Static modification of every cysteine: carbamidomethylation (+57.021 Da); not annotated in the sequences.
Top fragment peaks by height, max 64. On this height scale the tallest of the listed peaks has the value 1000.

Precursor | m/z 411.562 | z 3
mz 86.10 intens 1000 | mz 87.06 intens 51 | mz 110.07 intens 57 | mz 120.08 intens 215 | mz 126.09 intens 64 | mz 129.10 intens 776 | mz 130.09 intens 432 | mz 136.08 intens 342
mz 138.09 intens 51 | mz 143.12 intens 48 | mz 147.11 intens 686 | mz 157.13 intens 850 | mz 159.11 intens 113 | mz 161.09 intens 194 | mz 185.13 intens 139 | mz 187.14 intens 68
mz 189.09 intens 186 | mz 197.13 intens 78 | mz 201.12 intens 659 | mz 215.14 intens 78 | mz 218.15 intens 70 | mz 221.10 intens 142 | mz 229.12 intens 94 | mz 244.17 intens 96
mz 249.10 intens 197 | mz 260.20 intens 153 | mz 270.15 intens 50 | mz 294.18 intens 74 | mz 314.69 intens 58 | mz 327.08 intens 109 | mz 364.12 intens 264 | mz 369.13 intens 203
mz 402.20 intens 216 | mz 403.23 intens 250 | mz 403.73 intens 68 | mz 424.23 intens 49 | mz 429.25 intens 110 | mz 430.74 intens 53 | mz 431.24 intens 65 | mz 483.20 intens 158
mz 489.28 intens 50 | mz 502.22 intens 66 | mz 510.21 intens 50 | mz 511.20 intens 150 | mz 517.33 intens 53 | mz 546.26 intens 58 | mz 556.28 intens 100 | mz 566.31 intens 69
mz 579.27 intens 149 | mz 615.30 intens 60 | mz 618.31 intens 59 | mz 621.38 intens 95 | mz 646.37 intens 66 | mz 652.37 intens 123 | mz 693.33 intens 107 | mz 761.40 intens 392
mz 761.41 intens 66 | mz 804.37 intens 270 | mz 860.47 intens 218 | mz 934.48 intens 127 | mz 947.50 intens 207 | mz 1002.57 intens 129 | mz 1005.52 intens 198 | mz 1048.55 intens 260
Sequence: AITSVDEKEIK - 99%
Calculated mass: 1231.6660 Da | Bonds covered: 8 of 10 | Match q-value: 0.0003
Peak labels: 147.11 y1 | 260.20 y2 | 517.33 y4 | 646.37 y5 | 761.40 y6 | 860.47 y7 | 430.74 y7 2+ | 947.50 y8 | 1048.55 y9 | 185.13 b2 | 129.10 y1-H2O | 130.09 y1-NH3 | 314.69 y5-H2O 2+ | 157.13 a2 | 502.22 DEKE internal | 86.10 L/I immonium

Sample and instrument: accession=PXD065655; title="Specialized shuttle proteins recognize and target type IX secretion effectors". Source organism: Flavobacterium johnsoniae. Enzyme used for proteolysis: trypsin. The instrument in this experiment was Q Exactive Plus. Multiply charged fragments may be listed at their singly charged m/z, since the data were charge-deconvoluted.